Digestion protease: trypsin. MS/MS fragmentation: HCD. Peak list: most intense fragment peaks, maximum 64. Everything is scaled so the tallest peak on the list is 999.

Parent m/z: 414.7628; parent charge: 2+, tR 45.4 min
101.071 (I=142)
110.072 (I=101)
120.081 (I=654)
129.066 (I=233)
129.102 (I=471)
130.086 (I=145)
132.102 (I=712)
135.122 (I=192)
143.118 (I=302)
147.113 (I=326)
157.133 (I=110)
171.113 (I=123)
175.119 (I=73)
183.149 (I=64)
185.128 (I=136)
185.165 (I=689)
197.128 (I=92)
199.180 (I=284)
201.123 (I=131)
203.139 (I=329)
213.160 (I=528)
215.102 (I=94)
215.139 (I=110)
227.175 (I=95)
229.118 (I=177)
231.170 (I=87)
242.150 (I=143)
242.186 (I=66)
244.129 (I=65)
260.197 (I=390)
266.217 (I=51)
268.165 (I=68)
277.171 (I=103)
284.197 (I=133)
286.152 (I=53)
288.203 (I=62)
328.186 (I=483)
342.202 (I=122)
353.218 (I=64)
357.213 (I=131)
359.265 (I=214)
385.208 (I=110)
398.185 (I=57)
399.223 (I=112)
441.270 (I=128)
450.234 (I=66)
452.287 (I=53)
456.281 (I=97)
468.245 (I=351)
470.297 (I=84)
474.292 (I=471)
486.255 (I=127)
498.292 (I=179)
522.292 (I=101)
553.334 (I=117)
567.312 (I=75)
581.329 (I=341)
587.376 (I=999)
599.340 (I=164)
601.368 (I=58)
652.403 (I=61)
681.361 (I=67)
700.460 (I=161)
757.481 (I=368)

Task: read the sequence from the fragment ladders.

The precursor has m/z 414.7628 and charge 2+, which gives a neutral mass of 827.511 Da.

y ladder, starting at 19.018 for water plus a proton, read from the C-terminus:
y1 147.113: +128.095 = K
y2 260.197: +113.084 = L/I
y3 359.265: +99.068 = V
y4 474.292: +115.027 = D
y5 587.376: +113.084 = L/I
y6 700.460: +113.084 = L/I
y7 757.481: +57.021 = G
Delta mass, final y ion to intact peptide (MH+): 71.04 = A

b ladder from the N-terminus, baseline proton = 1.007:
b? 129.066: +128.059 = tentatively Q, or A + G, order unknown
b? 242.150: +113.084 = L/I

Calculated mass 827.512 Da; matched peptide AGIIDVIK. Telling L from I takes more than these masses.

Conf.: 0.99
Peak labels: 101.071 a2 | 129.066 b2 | 129.102 y1-H2O | 130.086 y1-NH3 | 147.113 y1 | 242.150 b3 | 242.186 y2-H2O | 260.197 y2 | 284.197 internal GII | 328.186 internal IDV | 342.202 internal IID | 359.265 y3 | 399.223 internal GIID | 441.270 internal IIDV | 456.281 y4-H2O | 474.292 y4 | 587.376 y5 | 700.460 y6 | 757.481 y7